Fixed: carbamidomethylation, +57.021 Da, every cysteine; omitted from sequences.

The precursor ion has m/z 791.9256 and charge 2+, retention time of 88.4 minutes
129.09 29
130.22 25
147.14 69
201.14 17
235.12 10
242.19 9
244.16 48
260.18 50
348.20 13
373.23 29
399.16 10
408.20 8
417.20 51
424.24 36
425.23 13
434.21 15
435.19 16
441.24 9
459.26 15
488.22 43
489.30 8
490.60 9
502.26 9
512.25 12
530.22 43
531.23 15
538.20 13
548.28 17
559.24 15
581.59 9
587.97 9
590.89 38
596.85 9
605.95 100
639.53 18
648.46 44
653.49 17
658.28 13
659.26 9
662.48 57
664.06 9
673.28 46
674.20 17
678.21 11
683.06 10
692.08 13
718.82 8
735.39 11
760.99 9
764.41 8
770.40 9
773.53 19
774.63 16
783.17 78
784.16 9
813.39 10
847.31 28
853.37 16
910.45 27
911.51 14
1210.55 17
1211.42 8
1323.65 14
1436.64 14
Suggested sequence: LSSDRNPPIDDLIK
ID confidence: 0.99
Runners-up: nothing close
Theoretical neutral mass: 1581.8362 Da; Backbone bonds with an ion: 12 of 13; Cleavage: one end was not made by the enzyme; Residues the ladder does not order: I9-D10
Fragment matches: 129.09 -> y(1)-18 | 147.14 -> y(1) | 201.14 -> b(2) | 242.19 -> y(2)-18 | 260.18 -> y(2) or a(3) | 373.23 -> y(3) | 434.21 -> b(8)^2 | 488.22 -> y(4) | 489.30 -> y(4) iso1 | 548.28 -> b(10)^2 | 559.24 -> b(5) | 590.89 -> y(10)^2 | 605.95 -> b(11)^2 | 648.46 -> y(11)^2 | 662.48 -> b(12)^2 | 673.28 -> b(6) | 674.20 -> b(6) iso1 | 692.08 -> y(12)^2 | 718.82 -> b(13)^2 | 735.39 -> y(13)^2 | 770.40 -> b(7) | 783.17 -> precursor-18^2 | 813.39 -> y(7) | 910.45 -> y(8) | 911.51 -> y(8) iso1 | 1210.55 -> b(11) | 1211.42 -> b(11) iso1 | 1323.65 -> b(12) | 1436.64 -> b(13)

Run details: The sample material stems from Mus musculus. Sample conditions: material: cells; treatment: bait: wild-type EGFP-ANKRD11. The digestion used trypsin. Peptide fragmentation: HCD. Fragment tolerance: 0.5 m/z.